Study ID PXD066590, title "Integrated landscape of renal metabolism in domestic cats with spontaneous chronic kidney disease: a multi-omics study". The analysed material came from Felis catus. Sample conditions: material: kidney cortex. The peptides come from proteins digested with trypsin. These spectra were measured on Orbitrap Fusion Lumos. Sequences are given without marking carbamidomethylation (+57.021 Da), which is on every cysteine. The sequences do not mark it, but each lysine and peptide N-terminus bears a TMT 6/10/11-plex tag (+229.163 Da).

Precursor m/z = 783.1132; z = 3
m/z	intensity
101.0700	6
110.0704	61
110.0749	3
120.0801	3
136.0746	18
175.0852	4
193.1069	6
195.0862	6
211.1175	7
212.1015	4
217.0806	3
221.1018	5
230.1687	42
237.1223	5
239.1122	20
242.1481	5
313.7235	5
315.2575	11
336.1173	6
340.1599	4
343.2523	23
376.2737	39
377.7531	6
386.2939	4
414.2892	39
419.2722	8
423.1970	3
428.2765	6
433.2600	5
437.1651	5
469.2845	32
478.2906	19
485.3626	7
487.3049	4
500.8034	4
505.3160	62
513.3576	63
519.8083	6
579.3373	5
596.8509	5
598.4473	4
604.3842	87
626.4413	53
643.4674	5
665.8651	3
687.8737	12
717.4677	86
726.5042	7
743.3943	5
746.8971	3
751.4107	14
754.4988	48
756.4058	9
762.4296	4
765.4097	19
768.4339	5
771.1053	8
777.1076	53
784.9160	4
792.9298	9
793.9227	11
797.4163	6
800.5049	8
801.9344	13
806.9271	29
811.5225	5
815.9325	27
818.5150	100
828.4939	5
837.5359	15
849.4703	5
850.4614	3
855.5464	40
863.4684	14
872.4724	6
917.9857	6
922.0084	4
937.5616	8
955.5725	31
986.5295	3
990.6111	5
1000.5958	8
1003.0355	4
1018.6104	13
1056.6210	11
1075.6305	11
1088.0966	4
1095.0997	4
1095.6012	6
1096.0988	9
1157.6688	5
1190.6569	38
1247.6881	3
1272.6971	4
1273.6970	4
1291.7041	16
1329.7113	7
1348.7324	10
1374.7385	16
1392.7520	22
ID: LAVLQTYGDTTHTLVEK (0.99)
Mods: only the fixed ones
Formula: C100[13C]8H177N23[15N]2O32
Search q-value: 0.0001
Taxon: Felis catus
Matched peaks:
y5: 818.5150
y3: 604.3842
y4: 717.4677
b3: 513.3576
y2: 505.3160
immonium H: 110.0704
b4: 626.4413
prec-18^3: 777.1076
b5: 754.4988
intact tag: 230.1687
b6: 855.5464
y1: 376.2737
b2: 414.2892
b9: 1190.6569
y6-18^2: 469.2845
y6: 955.5725
b13-18^2: 806.9271
b13^2: 815.9325
b1: 343.2523
b11: 1392.7520
int(TH): 239.1122
y6^2: 478.2906
b12^2: 765.4097
immonium Y: 136.0746
b11-18: 1374.7385
b10: 1291.7041
b6-18: 837.5359
b14-18^2: 863.4684
b7: 1018.6104
b8: 1075.6305
a1: 315.2575
y7: 1056.6210
b12-18^2: 756.4058
y6-18: 937.5616
y5-18: 800.5049
b7-18: 1000.5958
a5: 726.5042
a3: 485.3626
y10: 1329.7113
int(TH-28): 211.1175
b14^2: 872.4724
y12^2: 797.4163
y14^2: 917.9857
int(YGD): 336.1173
y7-18^2: 519.8083
immonium Q: 101.0700
int(TYGD): 437.1651
y8: 1157.6688
a7: 990.6111
int(LQ): 242.1481
int(TH-18): 221.1018
y8^2: 579.3373
b15^2: 922.0084
y16^2: 1003.0355
int(TTH): 340.1599
y2-18: 487.3049
b10-18: 1273.6970
y9: 1272.6971
a4: 598.4473
a2: 386.2939
y11^2: 746.8971
b16^2: 986.5295
int(DT): 217.0806